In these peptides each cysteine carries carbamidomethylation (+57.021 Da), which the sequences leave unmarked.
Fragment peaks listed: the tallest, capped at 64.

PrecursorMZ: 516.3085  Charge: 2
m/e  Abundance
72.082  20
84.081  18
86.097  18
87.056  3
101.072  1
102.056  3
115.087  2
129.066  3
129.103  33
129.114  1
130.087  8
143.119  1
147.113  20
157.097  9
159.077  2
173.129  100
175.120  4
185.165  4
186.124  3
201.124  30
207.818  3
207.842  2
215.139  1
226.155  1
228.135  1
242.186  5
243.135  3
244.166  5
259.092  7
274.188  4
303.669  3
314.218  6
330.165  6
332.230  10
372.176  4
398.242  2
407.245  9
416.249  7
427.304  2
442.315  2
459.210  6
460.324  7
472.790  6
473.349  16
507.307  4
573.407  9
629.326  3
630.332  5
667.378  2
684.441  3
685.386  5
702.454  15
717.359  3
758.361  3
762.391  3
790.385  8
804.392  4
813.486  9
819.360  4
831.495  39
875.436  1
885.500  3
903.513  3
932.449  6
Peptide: no peptide assigned
Neutral mass: 1030.602 Da

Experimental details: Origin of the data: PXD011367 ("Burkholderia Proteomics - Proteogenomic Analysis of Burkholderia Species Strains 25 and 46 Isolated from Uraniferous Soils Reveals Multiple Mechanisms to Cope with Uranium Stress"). The material is from Burkholderia sp. H5.7(2011). Experimental condition: strain: SRS-46; genome: SAMN08567954; material: cells; treatment: untreated (no uranium); dose: 0 µM uranium; time: 1 day; medium: 4 M medium with 0.04% yeast extract. The proteins had been digested by trypsin. Acquisition was done on Q Exactive.